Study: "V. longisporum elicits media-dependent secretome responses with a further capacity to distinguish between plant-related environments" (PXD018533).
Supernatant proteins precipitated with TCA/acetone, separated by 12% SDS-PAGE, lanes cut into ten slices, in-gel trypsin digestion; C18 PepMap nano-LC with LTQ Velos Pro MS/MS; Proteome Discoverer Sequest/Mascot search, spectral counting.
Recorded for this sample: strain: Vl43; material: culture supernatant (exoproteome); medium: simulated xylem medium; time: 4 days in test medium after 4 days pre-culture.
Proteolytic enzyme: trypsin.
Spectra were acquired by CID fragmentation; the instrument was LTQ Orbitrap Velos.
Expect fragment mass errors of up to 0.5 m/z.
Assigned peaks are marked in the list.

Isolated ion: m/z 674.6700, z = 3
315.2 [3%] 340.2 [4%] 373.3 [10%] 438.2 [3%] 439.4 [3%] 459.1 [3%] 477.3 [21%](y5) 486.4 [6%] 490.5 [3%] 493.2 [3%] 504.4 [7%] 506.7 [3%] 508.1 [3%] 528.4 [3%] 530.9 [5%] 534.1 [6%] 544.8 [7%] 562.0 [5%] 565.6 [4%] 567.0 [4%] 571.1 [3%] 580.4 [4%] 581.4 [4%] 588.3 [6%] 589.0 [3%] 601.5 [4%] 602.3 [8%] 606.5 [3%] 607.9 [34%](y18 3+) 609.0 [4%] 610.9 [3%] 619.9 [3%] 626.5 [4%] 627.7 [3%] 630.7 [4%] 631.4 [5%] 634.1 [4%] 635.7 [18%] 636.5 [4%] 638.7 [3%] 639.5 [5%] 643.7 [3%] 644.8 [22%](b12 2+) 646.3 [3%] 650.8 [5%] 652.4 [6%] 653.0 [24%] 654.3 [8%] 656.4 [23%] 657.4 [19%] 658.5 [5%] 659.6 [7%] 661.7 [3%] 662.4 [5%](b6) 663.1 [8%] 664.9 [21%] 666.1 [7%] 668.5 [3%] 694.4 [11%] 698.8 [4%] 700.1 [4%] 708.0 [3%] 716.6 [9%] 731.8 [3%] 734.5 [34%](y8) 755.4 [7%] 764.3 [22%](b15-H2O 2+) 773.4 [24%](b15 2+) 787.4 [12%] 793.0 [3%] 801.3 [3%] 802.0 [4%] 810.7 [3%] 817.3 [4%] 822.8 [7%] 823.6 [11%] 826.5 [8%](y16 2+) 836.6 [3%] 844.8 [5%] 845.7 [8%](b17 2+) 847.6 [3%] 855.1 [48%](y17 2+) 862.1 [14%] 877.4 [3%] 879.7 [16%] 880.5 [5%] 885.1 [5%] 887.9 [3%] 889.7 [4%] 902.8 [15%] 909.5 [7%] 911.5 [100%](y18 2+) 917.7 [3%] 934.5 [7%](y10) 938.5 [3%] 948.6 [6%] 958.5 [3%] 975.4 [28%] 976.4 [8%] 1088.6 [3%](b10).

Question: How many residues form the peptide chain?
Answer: 20 residues in total.

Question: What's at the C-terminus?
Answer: K, that is, lysine.

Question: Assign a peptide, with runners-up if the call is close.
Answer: SIIGYQTHGMSIGSLGSDAK (confident)

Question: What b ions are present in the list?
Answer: b6, b10, b12, b15 and b17.